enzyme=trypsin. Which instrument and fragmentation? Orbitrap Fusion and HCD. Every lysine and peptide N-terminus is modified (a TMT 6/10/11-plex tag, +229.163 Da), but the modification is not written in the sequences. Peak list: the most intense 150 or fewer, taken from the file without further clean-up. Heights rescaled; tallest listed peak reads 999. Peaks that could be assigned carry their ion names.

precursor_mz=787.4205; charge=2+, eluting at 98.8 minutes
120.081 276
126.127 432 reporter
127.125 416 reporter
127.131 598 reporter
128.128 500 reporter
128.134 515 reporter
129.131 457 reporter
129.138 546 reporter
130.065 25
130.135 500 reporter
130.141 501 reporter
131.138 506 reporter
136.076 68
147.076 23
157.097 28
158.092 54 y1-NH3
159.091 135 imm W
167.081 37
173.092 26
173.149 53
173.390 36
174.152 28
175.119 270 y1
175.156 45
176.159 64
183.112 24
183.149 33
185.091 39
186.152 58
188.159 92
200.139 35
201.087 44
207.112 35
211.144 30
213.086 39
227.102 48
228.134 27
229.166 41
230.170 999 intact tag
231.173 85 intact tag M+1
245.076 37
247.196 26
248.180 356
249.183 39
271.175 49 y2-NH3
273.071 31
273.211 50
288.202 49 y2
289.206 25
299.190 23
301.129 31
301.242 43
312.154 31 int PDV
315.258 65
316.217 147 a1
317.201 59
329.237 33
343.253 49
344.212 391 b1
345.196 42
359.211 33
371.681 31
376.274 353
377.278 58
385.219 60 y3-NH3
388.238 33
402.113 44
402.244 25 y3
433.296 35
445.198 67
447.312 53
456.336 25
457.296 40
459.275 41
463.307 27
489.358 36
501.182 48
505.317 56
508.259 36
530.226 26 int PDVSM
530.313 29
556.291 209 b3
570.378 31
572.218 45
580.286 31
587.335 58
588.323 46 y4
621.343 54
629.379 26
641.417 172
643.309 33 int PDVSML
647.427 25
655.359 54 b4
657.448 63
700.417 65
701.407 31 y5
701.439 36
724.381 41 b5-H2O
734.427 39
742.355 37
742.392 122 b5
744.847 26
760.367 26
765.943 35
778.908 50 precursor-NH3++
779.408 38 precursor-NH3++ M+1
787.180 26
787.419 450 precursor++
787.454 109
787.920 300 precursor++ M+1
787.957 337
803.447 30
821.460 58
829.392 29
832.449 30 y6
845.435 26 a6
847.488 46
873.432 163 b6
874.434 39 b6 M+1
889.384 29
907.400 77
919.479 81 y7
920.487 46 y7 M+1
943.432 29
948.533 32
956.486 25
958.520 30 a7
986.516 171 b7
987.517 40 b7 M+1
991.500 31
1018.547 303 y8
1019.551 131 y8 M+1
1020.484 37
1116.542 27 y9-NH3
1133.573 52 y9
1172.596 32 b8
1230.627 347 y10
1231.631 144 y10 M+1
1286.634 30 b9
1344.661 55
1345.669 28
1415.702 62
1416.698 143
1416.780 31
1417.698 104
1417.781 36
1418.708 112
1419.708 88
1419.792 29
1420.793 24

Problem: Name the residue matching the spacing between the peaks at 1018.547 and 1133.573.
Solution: Observed difference: 115.026. Matching residue: aspartate (D). Residue mass: 115.027.

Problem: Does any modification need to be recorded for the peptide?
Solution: None to report.

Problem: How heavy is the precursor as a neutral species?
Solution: In daltons, 1572.826, from (m/z − 1.00728) × 2.

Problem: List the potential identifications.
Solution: NPDVSMLWNIR (near certain, 99%)

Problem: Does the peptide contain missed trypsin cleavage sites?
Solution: Zero.